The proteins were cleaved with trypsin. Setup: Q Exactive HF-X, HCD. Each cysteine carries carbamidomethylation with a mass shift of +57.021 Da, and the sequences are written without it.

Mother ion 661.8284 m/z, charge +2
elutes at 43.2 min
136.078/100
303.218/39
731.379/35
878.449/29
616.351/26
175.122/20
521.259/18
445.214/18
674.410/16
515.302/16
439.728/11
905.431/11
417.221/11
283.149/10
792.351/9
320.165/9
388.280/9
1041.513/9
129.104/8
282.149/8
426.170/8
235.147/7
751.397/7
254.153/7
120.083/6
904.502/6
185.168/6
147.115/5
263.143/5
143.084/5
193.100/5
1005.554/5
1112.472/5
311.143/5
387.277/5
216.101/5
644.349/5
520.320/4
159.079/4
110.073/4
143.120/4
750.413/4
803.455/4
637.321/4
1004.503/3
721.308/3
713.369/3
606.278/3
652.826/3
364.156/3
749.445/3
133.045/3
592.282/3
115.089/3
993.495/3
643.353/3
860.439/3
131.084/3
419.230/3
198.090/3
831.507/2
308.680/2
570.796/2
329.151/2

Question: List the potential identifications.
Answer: [-17.0265]-QAVYFDTPDKR
Chance of being right: 90%
Close rivals: -

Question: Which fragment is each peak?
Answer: immonium Y 136.078 | y2 303.218 | y6 731.379 | y7 878.449 | y5 616.351 | y1 175.122 | y8²⁺ 521.259 | b4 445.214 | y4 515.302 | y7²⁺ 439.728 | a4 417.221 | internal-YF-CO 283.149 | y8 1041.513 | b3 282.149 | internal-YFD 426.170 | internal-VY-CO 235.147 | a3 254.153 | immonium F 120.083 | internal-VY 263.143 | internal-YF 311.143 | y6-H2O 713.369 | p-H2O²⁺ 652.826 | internal-FDT 364.156 | b5 592.282 | y7-H2O 860.439 | y5²⁺ 308.680 | y9²⁺ 570.796